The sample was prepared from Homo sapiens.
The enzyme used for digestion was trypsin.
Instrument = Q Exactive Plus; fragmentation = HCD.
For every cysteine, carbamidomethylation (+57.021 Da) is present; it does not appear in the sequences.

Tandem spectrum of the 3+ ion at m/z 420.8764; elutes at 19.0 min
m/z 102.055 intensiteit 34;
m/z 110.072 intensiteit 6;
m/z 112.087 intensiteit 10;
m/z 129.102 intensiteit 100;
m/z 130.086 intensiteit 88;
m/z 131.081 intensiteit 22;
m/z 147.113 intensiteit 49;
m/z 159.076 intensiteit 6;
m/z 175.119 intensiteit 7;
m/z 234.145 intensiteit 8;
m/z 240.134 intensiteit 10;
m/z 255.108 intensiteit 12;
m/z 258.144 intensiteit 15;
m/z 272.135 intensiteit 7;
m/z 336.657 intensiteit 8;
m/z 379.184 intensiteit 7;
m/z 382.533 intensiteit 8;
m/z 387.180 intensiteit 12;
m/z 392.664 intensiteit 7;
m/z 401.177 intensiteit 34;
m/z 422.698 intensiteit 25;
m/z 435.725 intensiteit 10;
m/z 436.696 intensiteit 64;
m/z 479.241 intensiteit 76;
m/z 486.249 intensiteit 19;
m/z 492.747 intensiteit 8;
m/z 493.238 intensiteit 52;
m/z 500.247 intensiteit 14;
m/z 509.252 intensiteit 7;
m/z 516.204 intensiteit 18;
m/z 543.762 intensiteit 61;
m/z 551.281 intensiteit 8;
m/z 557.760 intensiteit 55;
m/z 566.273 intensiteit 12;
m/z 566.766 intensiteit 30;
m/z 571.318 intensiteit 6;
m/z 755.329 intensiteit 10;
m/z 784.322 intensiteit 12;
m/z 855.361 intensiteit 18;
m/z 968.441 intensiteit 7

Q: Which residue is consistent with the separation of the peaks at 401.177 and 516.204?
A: Taking the difference yields 115.027, in agreement with aspartate (D), residue mass 115.027.

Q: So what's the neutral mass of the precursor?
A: The calculation (m/z − 1.00728) × 3 returns 1259.607 Da.

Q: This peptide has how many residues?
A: Residues: 10.

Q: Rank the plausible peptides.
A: DREDREALEK (prob. 99%)

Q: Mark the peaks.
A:
* 102.055 = Imm-E
* 112.087 = Imm-R-NH3
* 129.102 = y1-H2O
* 130.086 = y1-NH3
* 147.113 = y1
* 255.108 = b2-NH3
* 258.144 = y2-H2O
* 272.135 = b2
* 336.657 = b5(2+)
* 382.533 = y9(3+)
* 392.664 = b6-NH3(2+)
* 401.177 = b3
* 436.696 = b7(2+)
* 493.238 = b8(2+)
* 516.204 = b4
* 557.760 = b9(2+)
* 784.322 = b6-NH3
* 855.361 = b7-NH3
* 968.441 = b8-NH3